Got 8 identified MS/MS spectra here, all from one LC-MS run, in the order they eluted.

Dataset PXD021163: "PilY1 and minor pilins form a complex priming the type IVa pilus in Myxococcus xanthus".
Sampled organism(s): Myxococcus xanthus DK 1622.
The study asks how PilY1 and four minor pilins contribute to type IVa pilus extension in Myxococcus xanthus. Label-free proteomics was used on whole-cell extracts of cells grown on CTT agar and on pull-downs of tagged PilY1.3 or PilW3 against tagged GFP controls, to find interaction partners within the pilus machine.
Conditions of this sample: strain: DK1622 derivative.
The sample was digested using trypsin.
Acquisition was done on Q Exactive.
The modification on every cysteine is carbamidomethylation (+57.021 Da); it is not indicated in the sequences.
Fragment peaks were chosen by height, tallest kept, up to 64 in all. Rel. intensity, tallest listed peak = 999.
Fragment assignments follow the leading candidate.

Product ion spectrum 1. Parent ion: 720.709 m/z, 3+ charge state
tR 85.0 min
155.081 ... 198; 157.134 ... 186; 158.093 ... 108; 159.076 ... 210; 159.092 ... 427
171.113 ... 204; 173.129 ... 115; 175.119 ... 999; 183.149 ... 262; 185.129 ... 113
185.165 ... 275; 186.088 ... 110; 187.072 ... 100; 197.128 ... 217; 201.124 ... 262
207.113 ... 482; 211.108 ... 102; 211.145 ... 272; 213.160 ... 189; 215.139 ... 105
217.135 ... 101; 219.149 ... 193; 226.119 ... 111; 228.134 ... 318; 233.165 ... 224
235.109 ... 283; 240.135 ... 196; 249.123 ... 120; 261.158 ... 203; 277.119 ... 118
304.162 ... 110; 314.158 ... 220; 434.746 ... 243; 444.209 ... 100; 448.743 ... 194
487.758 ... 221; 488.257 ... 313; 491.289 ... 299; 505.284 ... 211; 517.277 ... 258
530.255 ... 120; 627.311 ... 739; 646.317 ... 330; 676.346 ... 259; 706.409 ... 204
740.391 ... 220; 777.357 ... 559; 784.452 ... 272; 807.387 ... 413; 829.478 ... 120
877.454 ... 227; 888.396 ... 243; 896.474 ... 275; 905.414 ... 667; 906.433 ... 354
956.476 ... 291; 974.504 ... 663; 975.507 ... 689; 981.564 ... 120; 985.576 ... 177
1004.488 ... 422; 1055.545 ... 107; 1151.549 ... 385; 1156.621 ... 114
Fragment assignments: 175.119 y(1); 517.277 y(4); 646.317 y(5); 777.357 y(6); 905.414 y(7); 1004.488 y(8); 1151.549 y(9); 896.474 b(7); 448.743 b(7)^2+; 505.284 b(8)^2+; 1156.621 b(9); 158.093 y(1)-17; 888.396 y(7)-17; 444.209 y(7)-18^2+
Leading candidate: RKFFPGYIFVQMELNDR, probability 0.99
Intensity explained: 29% | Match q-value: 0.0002 | Species: Myxococcus xanthus

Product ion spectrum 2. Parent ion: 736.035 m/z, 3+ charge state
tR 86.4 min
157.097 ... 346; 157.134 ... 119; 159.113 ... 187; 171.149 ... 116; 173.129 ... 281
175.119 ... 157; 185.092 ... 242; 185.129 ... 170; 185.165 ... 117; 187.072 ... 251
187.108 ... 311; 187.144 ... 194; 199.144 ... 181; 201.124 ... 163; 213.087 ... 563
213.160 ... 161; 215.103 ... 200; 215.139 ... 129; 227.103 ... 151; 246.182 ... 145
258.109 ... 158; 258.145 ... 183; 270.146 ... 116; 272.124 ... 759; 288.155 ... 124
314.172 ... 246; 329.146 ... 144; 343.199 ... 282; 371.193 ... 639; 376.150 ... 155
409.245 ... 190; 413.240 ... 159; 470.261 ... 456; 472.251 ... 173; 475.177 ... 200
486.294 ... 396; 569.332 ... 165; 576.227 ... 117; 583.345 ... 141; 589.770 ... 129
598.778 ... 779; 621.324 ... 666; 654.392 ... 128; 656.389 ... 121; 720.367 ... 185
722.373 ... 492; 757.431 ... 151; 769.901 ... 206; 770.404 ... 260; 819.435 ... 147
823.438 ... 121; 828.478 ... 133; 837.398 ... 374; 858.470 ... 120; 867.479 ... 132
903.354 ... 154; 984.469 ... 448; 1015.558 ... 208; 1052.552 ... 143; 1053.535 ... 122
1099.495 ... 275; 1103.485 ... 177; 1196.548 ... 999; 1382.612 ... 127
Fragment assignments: 246.182 y(2); 409.245 y(3); 621.324 y(5); 722.373 y(6); 837.398 y(7); 984.469 y(8); 1099.495 y(9); 1196.548 y(10); 598.778 y(10)^2+; 1382.612 y(12); 157.097 b(2); 272.124 b(3); 371.193 b(4); 470.261 b(5); 569.332 b(6); 589.770 y(10)-18^2+; 343.199 a(4); 157.134 int(LA-28); 171.149 int(VV-28); 185.092 int(PD-28); 185.129 int(LA); 185.165 int(VL-28); 187.072 int(GE); 187.108 int(VD-28); 199.144 int(VV); 213.087 int(PD); 213.160 int(VL); 215.103 int(VD); 227.103 int(EP); 258.109 int(AGE); 314.172 int(VDV); 329.146 int(AAGE); 376.150 int(PDY); 413.240 int(VDVV); 576.227 int(PDFDT)
Leading candidate: GVDVVVLAAGEPDFDTPDYVK, probability 0.99
Intensity explained: 69% | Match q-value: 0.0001 | Species: Myxococcus xanthus

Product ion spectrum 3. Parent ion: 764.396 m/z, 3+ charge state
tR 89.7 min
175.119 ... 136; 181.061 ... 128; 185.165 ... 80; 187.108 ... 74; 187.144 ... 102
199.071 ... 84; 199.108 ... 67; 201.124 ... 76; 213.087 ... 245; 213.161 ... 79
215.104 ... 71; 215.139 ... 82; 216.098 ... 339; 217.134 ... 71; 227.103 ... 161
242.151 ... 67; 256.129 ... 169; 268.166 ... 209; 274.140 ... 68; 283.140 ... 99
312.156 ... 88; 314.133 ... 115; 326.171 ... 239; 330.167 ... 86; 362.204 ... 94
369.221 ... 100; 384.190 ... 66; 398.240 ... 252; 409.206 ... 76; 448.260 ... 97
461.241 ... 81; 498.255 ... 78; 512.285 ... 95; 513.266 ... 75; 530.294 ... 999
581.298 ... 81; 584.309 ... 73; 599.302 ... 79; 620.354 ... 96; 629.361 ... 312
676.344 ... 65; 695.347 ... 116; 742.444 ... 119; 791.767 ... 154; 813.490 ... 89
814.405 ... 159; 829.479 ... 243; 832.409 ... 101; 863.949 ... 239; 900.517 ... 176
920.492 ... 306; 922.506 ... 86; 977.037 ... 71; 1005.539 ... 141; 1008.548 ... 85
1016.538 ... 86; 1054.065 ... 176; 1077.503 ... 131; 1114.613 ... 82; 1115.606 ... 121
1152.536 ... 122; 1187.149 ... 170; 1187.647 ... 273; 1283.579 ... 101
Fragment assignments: 362.204 y(3); 530.294 y(5); 629.361 y(6); 742.444 y(7); 829.479 y(8); 900.517 y(9); 1114.613 y(11); 216.098 b(2); 512.285 y(5)-18; 513.266 y(5)-17; 199.071 b(2)-17; 256.129 int(ATT-18); 268.166 int(VPA); 274.140 int(ATT); 283.140 int(PAN); 312.156 int(DTL-18); 314.133 int(PDT); 330.167 int(DTL); 384.190 int(PANT); 498.255 int(PDTLA); 599.302 int(PDTLAT)
Leading candidate: SQPDTLATTYVDVASLVPANTK, probability 0.90
Intensity explained: 41% | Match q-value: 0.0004 | Species: Myxococcus xanthus

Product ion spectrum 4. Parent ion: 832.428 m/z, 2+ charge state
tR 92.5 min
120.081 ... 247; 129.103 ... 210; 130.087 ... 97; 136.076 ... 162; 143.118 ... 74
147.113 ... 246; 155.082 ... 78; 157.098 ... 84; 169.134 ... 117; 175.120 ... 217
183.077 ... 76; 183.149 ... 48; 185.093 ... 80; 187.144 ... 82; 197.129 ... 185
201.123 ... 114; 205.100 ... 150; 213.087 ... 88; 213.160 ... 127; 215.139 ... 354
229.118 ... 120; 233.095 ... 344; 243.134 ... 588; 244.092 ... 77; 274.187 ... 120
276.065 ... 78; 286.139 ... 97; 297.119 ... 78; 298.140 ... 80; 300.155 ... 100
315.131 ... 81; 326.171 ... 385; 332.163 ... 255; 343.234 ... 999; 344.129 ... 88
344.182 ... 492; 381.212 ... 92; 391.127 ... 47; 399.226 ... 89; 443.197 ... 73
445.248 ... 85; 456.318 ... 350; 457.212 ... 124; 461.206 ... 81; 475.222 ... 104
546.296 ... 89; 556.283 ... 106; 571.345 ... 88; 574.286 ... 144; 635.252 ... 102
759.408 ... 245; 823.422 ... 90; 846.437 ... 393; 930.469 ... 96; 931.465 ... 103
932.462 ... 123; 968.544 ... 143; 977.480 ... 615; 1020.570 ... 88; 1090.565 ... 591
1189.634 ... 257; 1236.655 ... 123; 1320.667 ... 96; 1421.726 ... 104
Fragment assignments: 147.113 y(1); 343.234 y(3); 456.318 y(4); 571.345 y(5); 759.408 y(7); 846.437 y(8); 977.480 y(9); 1090.565 y(10); 1189.634 y(11); 1320.667 y(12); 1421.726 y(13); 243.134 b(2); 344.182 b(3); 475.222 b(4); 574.286 b(5); 129.103 y(1)-18; 130.087 y(1)-17; 326.171 b(3)-18; 457.212 b(4)-18; 556.283 b(5)-18; 215.139 a(2); 546.296 a(5); 823.422 precursor-18^2+; 169.134 int(PV-28); 197.129 int(PV); 201.123 int(DL-28); 205.100 int(TM-28); 213.160 int(VL); 229.118 int(DL); 233.095 int(TM); 332.163 int(TMV); 391.127 int(SGMD); 445.248 int(TMVL); 461.206 int(ETMV)
Leading candidate: LETMVLMSGMDLPVK, probability 0.99
Intensity explained: 73% | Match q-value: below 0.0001 | Species: Myxococcus xanthus

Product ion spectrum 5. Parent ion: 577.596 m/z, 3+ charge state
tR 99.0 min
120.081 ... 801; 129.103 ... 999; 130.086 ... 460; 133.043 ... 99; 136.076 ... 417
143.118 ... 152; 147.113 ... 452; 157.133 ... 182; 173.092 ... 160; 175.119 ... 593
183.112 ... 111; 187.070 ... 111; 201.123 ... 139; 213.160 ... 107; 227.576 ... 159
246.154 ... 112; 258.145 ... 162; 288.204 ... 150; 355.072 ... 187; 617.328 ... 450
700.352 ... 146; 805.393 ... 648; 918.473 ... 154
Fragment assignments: 175.119 y(1); 288.204 y(2); 617.328 y(5); 805.393 y(7); 918.473 y(8); 213.160 int(VL); 120.081 immonium F; 133.043 immonium C(cam)
Leading candidate: FGMSMCVLGMAEELR, probability 0.90
Intensity explained: 43% | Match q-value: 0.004 | Species: Myxococcus xanthus

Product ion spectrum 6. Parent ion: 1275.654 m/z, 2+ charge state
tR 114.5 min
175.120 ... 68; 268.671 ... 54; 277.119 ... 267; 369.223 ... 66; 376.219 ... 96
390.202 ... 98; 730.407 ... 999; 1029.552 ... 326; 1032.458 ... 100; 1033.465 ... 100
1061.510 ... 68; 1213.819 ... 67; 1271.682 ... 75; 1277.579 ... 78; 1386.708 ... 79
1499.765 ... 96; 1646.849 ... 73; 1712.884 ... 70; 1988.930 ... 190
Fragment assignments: 376.219 y(3); 730.407 y(7); 1029.552 y(10); 1271.682 y(12); 1386.708 y(13); 1646.849 y(15); 277.119 b(2); 390.202 b(3)
Leading candidate: FELADGGTLFLDEIGEIPASVQTK, probability 0.90
Intensity explained: 68% | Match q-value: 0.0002 | Species: Myxococcus xanthus

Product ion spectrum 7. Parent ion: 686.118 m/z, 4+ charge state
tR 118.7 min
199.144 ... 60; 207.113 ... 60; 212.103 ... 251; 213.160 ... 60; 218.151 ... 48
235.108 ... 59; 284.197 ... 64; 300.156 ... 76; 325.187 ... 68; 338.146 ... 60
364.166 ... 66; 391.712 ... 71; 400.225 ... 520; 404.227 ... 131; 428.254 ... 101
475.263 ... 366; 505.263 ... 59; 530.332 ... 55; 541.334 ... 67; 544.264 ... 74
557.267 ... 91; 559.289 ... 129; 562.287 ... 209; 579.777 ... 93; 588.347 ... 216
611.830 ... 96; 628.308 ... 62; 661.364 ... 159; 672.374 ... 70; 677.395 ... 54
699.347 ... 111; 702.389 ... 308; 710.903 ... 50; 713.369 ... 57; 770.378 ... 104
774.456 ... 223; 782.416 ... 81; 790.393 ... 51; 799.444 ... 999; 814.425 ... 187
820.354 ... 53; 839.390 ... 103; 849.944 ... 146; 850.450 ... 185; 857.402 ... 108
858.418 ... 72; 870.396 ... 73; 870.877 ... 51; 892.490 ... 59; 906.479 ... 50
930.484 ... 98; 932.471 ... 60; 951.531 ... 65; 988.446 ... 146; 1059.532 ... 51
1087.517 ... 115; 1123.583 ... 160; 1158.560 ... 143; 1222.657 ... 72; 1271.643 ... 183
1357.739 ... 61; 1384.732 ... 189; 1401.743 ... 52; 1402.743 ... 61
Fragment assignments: 404.227 y(3); 475.263 y(4); 588.347 y(5); 702.389 y(6); 799.444 y(7); 400.225 y(7)^2+; 930.484 y(8); 1357.739 y(12); 557.267 b(5); 628.308 b(6); 699.347 b(7); 770.378 b(8); 857.402 b(9); 988.446 b(10); 1087.517 b(11); 544.264 b(11)^2+; 1158.560 b(12); 579.777 b(12)^2+; 1271.643 b(13); 1384.732 b(14); 814.425 b(16)^2+; 849.944 b(17)^2+; 906.479 b(18)^2+; 782.416 y(7)-17; 391.712 y(7)-17^2+; 839.390 b(9)-18; 1059.532 a(11); 212.103 int(PN); 284.197 int(VAL); 300.156 int(DAL); 325.187 int(PNL); 428.254 int(LKDA); 850.450 b(17)^2+ M+1
Leading candidate: ARDVDAAASMVALLKDALMPNLAQTR, probability 0.98
Intensity explained: 69% | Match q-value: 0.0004 | Species: Myxococcus xanthus

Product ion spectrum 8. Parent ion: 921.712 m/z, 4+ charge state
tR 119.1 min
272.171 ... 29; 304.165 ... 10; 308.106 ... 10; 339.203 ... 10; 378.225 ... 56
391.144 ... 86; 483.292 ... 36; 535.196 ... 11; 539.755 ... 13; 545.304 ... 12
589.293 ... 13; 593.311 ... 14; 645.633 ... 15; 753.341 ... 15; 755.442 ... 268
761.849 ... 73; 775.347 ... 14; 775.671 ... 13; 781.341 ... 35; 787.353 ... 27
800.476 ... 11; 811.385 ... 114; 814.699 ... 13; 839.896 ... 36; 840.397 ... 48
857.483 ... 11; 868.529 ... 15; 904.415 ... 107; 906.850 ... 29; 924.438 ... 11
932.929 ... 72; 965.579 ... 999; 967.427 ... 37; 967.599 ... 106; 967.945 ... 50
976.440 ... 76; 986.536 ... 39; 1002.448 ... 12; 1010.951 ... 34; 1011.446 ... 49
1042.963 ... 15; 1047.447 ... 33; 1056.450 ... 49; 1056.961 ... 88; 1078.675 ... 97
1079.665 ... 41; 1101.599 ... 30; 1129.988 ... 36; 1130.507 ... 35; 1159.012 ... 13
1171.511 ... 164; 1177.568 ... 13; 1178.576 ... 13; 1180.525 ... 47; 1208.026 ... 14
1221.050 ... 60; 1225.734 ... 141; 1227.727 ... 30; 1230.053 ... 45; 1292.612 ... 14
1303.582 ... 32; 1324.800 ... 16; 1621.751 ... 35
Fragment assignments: 304.165 y(2); 545.304 y(4); 755.442 y(6); 378.225 y(6)^2+; 868.529 y(7); 965.579 y(8); 483.292 y(8)^2+; 1078.675 y(9); 1225.734 y(10); 1324.800 y(11); 593.311 b(5); 539.755 b(10)^2+; 1177.568 b(11); 589.293 b(11)^2+; 1292.612 b(12); 761.849 b(14)^2+; 1621.751 b(15); 811.385 b(15)^2+; 839.896 b(16)^2+; 904.415 b(17)^2+; 932.929 b(18)^2+; 976.440 b(19)^2+; 1056.450 b(20)^2+; 1129.988 b(21)^2+; 1180.525 b(22)^2+; 787.353 b(22)^3+; 1230.053 b(23)^2+; 1303.582 b(24)^2+; 924.438 b(9)-17; 753.341 b(14)-17^2+; 967.427 b(19)-18^2+; 967.945 b(19)-17^2+; 1047.447 b(20)-18^2+; 1171.511 b(22)-18^2+; 1221.050 b(23)-18^2+; 308.106 int(CF); 339.203 int(PLQ); 840.397 b(16)^2+ M+1; 1056.961 b(20)^2+ M+1; 1178.576 b(11) M+1
Leading candidate: IVQDHGGSFHVDTEVGEGSCFTVFLPIPLQLER, probability 0.99
Intensity explained: 81% | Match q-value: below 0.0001 | Species: Myxococcus xanthus